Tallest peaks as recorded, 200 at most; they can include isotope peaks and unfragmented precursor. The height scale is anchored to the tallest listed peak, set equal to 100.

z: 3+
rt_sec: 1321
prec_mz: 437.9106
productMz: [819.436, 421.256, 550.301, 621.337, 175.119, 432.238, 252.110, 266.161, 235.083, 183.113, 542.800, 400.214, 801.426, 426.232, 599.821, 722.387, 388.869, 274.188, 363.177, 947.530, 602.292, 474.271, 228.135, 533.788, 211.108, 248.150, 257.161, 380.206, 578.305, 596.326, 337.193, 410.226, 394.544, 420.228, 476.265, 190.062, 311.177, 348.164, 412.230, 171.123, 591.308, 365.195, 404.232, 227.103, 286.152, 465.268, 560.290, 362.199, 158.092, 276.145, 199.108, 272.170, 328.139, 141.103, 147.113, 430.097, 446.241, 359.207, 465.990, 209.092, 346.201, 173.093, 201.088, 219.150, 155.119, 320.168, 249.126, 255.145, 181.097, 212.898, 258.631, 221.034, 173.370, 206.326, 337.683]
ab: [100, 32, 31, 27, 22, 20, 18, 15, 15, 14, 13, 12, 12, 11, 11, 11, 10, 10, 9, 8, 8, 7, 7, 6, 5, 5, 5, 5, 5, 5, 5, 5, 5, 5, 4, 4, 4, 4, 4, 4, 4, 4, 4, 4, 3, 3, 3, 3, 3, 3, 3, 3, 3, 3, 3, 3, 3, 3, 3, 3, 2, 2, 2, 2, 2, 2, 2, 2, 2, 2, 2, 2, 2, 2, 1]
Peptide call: LNHKPTAEFVR - firm, 99%
Chemical formula: C59H94N18O16
Error: +0.3 ppm
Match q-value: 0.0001
Peak assignments:
175.119 → y1
274.188 → y2
421.256 → y3
550.301 → y4
621.337 → y5
311.177 → y5^2
722.387 → y6
819.436 → y7
410.226 → y7^2
947.530 → y8
474.271 → y8^2
542.800 → y9^2
599.821 → y10^2
400.214 → y10^3
228.135 → b2
365.195 → b3
346.201 → b6^2
446.241 → b8^2
158.092 → y1-17
257.161 → y2-17
404.232 → y3-17
801.426 → y7-18
465.268 → y8-18^2
533.788 → y9-18^2
591.308 → y10-17^2
211.108 → b2-17
348.164 → b3-17
476.265 → b4-17
337.683 → b6-17^2
432.238 → prec-17^3
173.093 → int TA
181.097 → int PT-18
199.108 → int PT
201.088 → int AE
252.110 → int NH
266.161 → int HK
380.206 → int NHK

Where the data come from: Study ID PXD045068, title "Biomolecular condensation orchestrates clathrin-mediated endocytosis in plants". Source organism: Arabidopsis thaliana. The study asks how the disordered TPLATE complex subunits AtEH1 and AtEH2 drive biomolecular condensation during clathrin-mediated endocytosis in plants. Proximity labelling with AtEH1 fused to TurboID in Arabidopsis cell suspension cultures identified proximal proteins, compared against a large set of TurboID experiments with unrelated baits. Recorded for this sample: strain: PSB-D; material: cell suspension culture. The sample was digested using trypsin. The instrument in this experiment was Q Exactive.